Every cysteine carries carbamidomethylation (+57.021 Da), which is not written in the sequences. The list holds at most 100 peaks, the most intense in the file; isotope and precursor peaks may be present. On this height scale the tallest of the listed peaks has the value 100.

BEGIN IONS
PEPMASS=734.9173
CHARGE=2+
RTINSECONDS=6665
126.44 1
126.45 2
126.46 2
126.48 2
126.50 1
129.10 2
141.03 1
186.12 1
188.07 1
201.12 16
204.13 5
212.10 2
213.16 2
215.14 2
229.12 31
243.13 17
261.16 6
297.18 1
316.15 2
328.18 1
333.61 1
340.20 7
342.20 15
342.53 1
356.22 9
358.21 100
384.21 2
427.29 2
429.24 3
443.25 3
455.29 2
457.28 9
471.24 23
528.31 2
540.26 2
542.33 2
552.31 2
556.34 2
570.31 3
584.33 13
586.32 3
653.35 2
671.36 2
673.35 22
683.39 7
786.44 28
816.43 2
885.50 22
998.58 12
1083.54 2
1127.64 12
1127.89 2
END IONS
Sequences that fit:
#1 DLLELVLSEVPGGK (confidence 99%)
Chemical formula: C66H113N15O22
Calculated monoisotopic mass: 1467.8185 Da
Precursor mass error: +1.1 ppm
Explained intensity: 90%
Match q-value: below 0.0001
Protein: AB hydrolase-1 domain-containing protein (SMACR_06471, A0A8S8ZKK3)
Species: Sordaria macrospora
Observed mass: 1467.820 Da
Fragment assignments: y1-H2O (129.10); y2-H2O (186.12); a2 (201.12); y2 (204.13); int PGG (212.10); int LV (213.16); int LE-CO (215.14); b2 (229.12); int LE (243.13); y3 (261.16); int SEV (316.15); y4-H2O (340.20); b3 (342.20); int LLE (356.22); y4 (358.21); int VLSE (429.24); a4 (443.25); int LELV (455.29); y5 (457.28); b4 (471.24); b5 (584.33); y6 (586.32); y7 (673.35); b6 (683.39); y8 (786.44); y9 (885.50); y10 (998.58); y11 (1127.64)

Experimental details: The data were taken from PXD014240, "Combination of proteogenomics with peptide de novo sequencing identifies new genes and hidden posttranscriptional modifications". Species of origin: Sordaria macrospora. Protein digestion was performed with trypsin.